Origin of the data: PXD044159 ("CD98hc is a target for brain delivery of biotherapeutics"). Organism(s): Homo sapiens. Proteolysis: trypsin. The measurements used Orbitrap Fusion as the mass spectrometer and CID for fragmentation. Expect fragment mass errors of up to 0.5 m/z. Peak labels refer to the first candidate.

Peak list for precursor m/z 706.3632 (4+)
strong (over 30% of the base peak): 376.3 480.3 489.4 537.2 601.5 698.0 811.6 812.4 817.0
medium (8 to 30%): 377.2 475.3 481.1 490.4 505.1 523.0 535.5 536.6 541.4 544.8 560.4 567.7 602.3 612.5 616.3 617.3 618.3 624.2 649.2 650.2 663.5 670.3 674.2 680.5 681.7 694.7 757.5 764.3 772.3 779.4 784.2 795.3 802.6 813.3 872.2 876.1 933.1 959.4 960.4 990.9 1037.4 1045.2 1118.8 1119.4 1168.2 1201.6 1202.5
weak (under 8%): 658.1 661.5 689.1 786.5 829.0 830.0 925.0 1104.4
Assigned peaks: 376.3 (y1); 377.2 (y1 isotope); 480.3 (b8++); 489.4 (y2); 537.2 (b9++); 601.5 (b10++); 811.6 (y11++); 812.4 (b7); 813.3 (b7 isotope); 876.1 (y12++); 959.4 (b8); 1201.6 (b10); 1202.5 (b10 isotope)
Proposed peptide: HGLEVIYM(ox)IEPIDEYC(cam)VQQLK(tmt) (confidence 99%)
Modifications: oxidation on M8, carbamidomethylation on C16 and a TMT 6/10/11-plex tag on K21
Chemical formula: C124[13C]4H201N28[15N]O38S2
Precursor mass error: +0.1 ppm
Matched intensity: 42%
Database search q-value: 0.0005
Taxon: Homo sapiens
Residues whose order the peaks leave open: H1-Y7, P11-Q19